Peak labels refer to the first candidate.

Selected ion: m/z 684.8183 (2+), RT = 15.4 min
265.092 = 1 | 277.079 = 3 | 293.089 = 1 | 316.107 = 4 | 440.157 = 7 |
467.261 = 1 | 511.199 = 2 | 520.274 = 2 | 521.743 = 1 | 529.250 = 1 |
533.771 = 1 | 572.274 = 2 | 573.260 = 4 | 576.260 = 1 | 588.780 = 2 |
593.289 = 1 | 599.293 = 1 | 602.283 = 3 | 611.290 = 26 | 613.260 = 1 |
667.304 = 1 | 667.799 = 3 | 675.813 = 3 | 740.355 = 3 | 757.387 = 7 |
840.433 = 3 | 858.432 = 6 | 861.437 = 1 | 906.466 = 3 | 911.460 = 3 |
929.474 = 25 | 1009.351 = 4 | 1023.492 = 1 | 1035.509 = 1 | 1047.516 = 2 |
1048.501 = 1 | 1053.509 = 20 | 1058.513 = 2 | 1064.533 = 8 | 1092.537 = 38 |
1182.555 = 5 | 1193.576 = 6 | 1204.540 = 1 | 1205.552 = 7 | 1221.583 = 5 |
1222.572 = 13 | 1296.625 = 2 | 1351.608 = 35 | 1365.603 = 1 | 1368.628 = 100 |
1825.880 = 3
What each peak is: {"1368.628": "precursor", "1092.537": "b9", "611.290": "b10(2+)", "929.474": "b8", "1053.509": "y9", "1064.533": "a9", "757.387": "b6", "1193.576": "a10", "858.432": "b7", "1182.555": "y10", "1221.583": "b10", "573.260": "b4", "602.283": "b10-H2O(2+)", "740.355": "b6-NH3", "675.813": "precursor-H2O(2+)", "840.433": "b7-H2O", "911.460": "b8-H2O", "906.466": "y8-H2O", "511.199": "y4", "1035.509": "y9-H2O", "1204.540": "b10-NH3"}
Leading candidate: WEEKLATAYEE - confident, 99%
PTMs: none | Calculated mass: 1367.6245 Da | Error: -1.8 ppm | Share of listed intensity explained: 72% | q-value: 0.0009 | Observed mass: 1367.622 Da | Residues whose order the peaks leave open: E3-K4, L5-A6

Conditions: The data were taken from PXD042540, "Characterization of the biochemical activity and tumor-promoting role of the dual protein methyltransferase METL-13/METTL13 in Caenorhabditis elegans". Sample: Caenorhabditis elegans. Proteins were subjected to digestion with Glu-C.